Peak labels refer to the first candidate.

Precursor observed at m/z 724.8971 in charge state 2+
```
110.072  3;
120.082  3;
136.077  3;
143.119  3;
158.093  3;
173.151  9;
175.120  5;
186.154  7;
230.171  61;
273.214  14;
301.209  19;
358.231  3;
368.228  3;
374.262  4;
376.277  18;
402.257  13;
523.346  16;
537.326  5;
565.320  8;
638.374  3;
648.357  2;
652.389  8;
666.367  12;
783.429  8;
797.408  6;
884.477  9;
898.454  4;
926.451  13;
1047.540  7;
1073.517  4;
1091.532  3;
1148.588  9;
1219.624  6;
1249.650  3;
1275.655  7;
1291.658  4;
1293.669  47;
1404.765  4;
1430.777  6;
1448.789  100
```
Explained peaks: {"376.277": "y1 +K[TMT6plex]", "523.346": "y2 +F", "652.389": "y3 +E", "783.429": "y4 +M", "884.477": "y5 +T", "1047.540": "y6 +Y", "1148.588": "y7 +T", "301.209": "b1 +[TMT6plex]-A", "402.257": "b2 +T", "565.320": "b3 +Y", "666.367": "b4 +T", "797.408": "b5 +M", "926.451": "b6 +E", "1073.517": "b7 +F", "648.357": "b4-H2O", "273.214": "a1", "374.262": "a2", "537.326": "a3", "638.374": "a4", "898.454": "a6", "1448.789": "p", "120.082": "imm F", "136.077": "imm Y", "230.171": "intact tag"}
Likeliest peptide: [TMT6plex]-ATYTMEFK[TMT6plex], probability 99%
Chemical formula: C61[13C]8H107N11[15N]2O18S
Error: +0.7 ppm
Bonds covered: 7 of 7
Protein: Elongation factor G (fusA, Q0K611)
Position in protein: 676-683
Organism: Cupriavidus necator
Neutral mass: 1447.780 Da

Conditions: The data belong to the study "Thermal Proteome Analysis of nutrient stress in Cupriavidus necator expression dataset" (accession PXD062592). The sample was obtained from Cupriavidus necator H16. Sample conditions: strain: H16; material: cells. Proteins were cut into peptides with trypsin. The measurements were made on Q Exactive. The peak lists were processed by MaxQuant, which moves fragments of known charge to their 1+ m/z.